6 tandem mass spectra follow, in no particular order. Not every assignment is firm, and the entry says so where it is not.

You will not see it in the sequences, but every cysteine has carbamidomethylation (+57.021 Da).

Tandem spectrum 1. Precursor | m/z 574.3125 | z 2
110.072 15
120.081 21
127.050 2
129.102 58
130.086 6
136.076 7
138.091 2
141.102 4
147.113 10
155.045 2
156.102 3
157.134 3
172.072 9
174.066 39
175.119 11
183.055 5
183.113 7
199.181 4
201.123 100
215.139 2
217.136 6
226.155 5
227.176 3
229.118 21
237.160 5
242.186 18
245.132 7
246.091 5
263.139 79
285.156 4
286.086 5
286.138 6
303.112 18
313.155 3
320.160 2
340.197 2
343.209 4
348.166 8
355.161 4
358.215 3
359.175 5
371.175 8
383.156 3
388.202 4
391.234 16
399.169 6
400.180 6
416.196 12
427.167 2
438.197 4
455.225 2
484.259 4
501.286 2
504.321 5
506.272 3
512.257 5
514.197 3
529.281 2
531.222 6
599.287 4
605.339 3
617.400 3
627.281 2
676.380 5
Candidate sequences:
1. DLGNMILKPF (confidence 0.99)
What each peak is: immonium F at 120.081 | int(GN) at 172.072 | int(IL-CO) at 199.181 | a(2) at 201.123 | int(MI-CO) at 217.136 | int(KP) at 226.155 | int(IL) at 227.176 | b(2) at 229.118 | int(LK) at 242.186 | int(MI) at 245.132 | int(NM) at 246.091 | y(2) at 263.139 | int(LGN) at 285.156 | b(3) at 286.138 | int(GNM) at 303.112 | int(MIL) at 358.215 | int(NMI) at 359.175 | b(4)-NH3 at 383.156 | y(3) at 391.234 | b(4) at 400.180 | int(LGNM) at 416.196 | y(4) at 504.321 | b(5)-NH3 at 514.197 | b(5) at 531.222 | y(5) at 617.400 | b(6)-NH3 at 627.281

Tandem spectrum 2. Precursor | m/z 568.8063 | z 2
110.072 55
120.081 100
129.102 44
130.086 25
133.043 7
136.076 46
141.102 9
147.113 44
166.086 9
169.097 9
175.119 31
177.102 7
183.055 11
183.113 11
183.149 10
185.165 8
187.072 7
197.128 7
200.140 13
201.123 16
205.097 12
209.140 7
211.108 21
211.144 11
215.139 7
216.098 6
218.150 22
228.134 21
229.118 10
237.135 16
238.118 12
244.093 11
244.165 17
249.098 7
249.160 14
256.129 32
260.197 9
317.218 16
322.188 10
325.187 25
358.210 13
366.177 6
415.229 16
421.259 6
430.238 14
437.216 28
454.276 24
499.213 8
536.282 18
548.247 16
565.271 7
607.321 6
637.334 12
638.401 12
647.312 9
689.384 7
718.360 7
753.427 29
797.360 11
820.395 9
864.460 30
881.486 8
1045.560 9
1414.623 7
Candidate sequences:
1. [Formyl]-NLQDALHVAK (confidence 0.85)
2. something unlisted (confidence 0.15)
What each peak is: immonium H at 110.072 | y(1)-H2O at 129.102 | y(1)-NH3 at 130.086 | y(1) at 147.113 | y(2)-H2O at 200.140 | y(2)-NH3 at 201.123 | y(2) at 218.150 | a(2) at 228.134 | b(2)-H2O at 238.118 | b(2) at 256.129 | y(3) at 317.218 | int(ALH) at 322.188 | b(3)-H2O at 366.177 | int(ALHV) at 421.259 | int(DALH) at 437.216 | y(4) at 454.276 | b(4) at 499.213 | y(6) at 638.401 | y(7) at 753.427 | b(7) at 820.395 | y(8)-NH3 at 864.460 | y(8) at 881.486

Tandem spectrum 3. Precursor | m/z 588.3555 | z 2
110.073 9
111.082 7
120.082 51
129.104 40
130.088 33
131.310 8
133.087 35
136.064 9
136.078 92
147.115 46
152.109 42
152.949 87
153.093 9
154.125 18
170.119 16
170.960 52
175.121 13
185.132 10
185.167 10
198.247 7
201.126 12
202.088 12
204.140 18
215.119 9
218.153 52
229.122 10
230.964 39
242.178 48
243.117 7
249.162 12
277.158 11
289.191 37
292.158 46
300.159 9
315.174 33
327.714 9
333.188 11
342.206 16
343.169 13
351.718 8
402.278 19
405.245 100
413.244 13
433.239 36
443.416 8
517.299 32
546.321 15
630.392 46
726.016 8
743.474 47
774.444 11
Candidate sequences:
1. RIYLLDLAAK (confidence 0.90)
What each peak is: y(1)-H2O at 129.104 | y(1)-NH3 at 130.088 | immonium Y at 136.078 | y(1) at 147.115 | y(2)-NH3 at 201.126 | y(2) at 218.153 | y(3) at 289.191 | int(DLA) at 300.159 | int(LLD) at 342.206 | y(4) at 402.278 | int(LDLA) at 413.244 | y(5) at 517.299 | y(6) at 630.392 | y(7) at 743.474

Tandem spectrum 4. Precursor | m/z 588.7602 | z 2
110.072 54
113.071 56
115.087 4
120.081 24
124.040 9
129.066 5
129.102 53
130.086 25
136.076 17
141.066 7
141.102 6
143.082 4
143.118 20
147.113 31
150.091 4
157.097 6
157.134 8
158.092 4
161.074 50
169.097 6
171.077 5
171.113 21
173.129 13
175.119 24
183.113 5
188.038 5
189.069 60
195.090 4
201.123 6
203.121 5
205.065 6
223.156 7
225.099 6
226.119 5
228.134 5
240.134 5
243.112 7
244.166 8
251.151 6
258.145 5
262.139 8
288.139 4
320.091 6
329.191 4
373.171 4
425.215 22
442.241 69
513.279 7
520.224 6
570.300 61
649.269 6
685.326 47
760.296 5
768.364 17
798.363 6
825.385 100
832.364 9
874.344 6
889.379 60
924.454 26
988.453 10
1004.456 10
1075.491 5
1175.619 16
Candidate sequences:
1. GMVGM[Oxidation]DGAP[Oxidation]GPR (confidence 0.75)
2. something unlisted (confidence 0.25)
What each peak is: y(1)-NH3 at 158.092 | a(2) at 161.074 | y(1) at 175.119 | b(2) at 189.069 | b(3) at 288.139 | int(GM[Oxidation]D) at 320.091 | y(3) at 329.191 | y(4)-NH3 at 425.215 | y(4) at 442.241 | y(5) at 513.279 | y(6) at 570.300 | y(7) at 685.326 | y(8)-CH4SO at 768.364 | y(9)-CH4SO at 825.385 | y(8) at 832.364 | y(9) at 889.379 | y(10)-CH4SO at 924.454 | y(10) at 988.453

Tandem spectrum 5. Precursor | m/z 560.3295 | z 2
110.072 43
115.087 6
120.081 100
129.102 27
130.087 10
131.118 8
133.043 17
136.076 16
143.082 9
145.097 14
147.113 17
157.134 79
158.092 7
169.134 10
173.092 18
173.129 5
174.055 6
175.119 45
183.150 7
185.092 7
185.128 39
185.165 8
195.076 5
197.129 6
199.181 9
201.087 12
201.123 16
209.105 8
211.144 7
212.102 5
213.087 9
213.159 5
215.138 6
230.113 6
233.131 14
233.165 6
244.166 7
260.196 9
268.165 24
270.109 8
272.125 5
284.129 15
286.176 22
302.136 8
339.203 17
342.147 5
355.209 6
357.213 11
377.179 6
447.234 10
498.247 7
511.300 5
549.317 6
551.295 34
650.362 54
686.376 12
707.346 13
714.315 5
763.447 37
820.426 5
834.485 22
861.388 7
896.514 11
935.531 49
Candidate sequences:
1. AITAIVSW[Trp->Kynurenin]VR (confidence 0.85)
2. something unlisted (confidence 0.15)
What each peak is: int(TA-CO) at 145.097 | a(2) at 157.134 | y(1)-NH3 at 158.092 | int(TA) at 173.092 | y(1) at 175.119 | b(2) at 185.128 | int(IV-CO) at 185.165 | int(IT-H2O) at 197.129 | int(IV) at 213.159 | int(IT) at 215.138 | b(3)-H2O at 268.165 | b(3) at 286.176 | b(4)-H2O at 339.203 | b(4) at 357.213 | int(VSW[Trp->Kynurenin]) at 377.179 | y(3)-NH3 at 447.234 | y(4) at 551.295 | y(5) at 650.362 | y(6) at 763.447 | y(7) at 834.485 | y(8) at 935.531

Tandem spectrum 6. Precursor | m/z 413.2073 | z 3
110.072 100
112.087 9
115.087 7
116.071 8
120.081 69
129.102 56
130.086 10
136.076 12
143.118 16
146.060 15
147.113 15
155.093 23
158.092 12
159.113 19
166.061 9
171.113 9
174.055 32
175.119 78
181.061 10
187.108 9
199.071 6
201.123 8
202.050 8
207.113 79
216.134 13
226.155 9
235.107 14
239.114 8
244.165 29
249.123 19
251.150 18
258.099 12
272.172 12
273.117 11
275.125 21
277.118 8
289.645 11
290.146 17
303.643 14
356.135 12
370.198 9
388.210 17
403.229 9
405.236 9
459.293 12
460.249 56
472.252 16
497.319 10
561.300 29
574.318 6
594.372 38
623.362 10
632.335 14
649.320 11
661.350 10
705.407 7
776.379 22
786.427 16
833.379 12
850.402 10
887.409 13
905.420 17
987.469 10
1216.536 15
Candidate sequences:
1. IHHW[Dioxidation]ATGLDR (confidence 0.90)
What each peak is: immonium H at 110.072 | immonium R-NH3 at 112.087 | y(1)-NH3 at 158.092 | y(1) at 175.119 | b(2) at 251.150 | y(2)-NH3 at 273.117 | y(2) at 290.146 | b(4)^2 at 303.643 | b(3)-H2O at 370.198 | b(3) at 388.210 | y(3) at 403.229 | y(4) at 460.249 | y(5) at 561.300 | y(6) at 632.335 | y(7)-NH3 at 833.379 | y(7) at 850.402 | y(8) at 987.469

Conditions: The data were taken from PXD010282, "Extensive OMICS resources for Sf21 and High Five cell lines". Species listed for the study: Spodoptera frugiperda and Trichoplusia ni. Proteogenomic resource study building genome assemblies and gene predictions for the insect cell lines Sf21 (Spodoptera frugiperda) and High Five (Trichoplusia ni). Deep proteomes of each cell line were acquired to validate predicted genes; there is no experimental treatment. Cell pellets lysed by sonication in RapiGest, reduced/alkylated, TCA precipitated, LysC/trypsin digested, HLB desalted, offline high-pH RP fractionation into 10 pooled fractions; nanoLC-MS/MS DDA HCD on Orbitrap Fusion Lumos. The protease used was trypsin. Multiply charged fragments may be listed at their singly charged m/z, since the data were charge-deconvoluted.